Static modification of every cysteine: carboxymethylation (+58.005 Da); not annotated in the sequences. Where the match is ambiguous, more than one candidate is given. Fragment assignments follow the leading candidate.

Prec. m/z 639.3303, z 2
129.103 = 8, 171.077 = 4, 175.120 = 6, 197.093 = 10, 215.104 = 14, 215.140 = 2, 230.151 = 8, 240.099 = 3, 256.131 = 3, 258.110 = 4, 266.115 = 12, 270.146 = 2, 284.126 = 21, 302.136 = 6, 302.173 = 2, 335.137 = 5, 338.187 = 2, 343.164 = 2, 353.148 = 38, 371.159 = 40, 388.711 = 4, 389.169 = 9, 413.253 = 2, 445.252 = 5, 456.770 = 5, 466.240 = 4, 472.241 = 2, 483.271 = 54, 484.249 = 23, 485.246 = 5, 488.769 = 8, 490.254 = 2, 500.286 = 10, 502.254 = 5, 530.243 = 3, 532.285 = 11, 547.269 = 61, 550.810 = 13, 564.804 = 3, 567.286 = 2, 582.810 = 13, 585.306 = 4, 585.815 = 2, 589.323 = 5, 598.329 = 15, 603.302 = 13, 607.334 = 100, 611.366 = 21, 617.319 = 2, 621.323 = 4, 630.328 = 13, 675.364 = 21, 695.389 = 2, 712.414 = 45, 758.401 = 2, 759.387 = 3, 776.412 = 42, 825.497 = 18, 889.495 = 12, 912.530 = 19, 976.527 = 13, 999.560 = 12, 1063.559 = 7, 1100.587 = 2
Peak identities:
175.120 y1 +R
547.269 y4 +PQM[Oxidation]
675.364 y5 +K
338.187 y5²⁺
776.412 y6 +T
388.711 y6²⁺
889.495 y7 +L
445.252 y7²⁺
976.527 y8 +S
488.769 y8²⁺
1063.559 y9 +S
532.285 y9²⁺
582.810 y10²⁺ +T
215.104 b2 +[Acetyl]-AT
302.136 b3 +S
389.169 b4 +S
502.254 b5 +L
603.302 b6 +T
483.271 y4-CH4SO
530.243 y4-NH3
611.366 y5-CH4SO
712.414 y6-CH4SO
758.401 y6-H2O
759.387 y6-NH3
825.497 y7-CH4SO
413.253 y7-CH4SO²⁺
912.530 y8-CH4SO
456.770 y8-CH4SO²⁺
999.560 y9-CH4SO
500.286 y9-CH4SO²⁺
550.810 y10-CH4SO²⁺
197.093 b2-H2O
284.126 b3-H2O
371.159 b4-H2O
607.334 parent-CH4SO²⁺
630.328 parent-H2O²⁺
215.140 LT internal
230.151 TK internal
302.173 SLT internal
Top hit: [Acetyl]-ATSSLTKPQM[Oxidation]R
Estimated probability: 99%
Mods: acetylation on the N-terminus and oxidation on M10 | Elemental formula: C52H92N16O19S | Monoisotopic mass: 1276.6445 Da | Error: +1.2 ppm | Intensity explained: 80% | Protein match: Cytochrome c oxidase subunit 6C (COX6C, A1XQT2) | Protein positions: 2-12 | Observed mass: 1276.646 Da

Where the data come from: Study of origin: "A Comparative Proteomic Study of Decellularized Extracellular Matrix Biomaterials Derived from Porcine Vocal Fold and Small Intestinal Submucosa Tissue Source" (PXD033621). Species: Sus scrofa. Sample conditions: material: vocal fold; treatment: decellularized. The enzyme used for digestion was trypsin. Mass spectrometer: Orbitrap Fusion.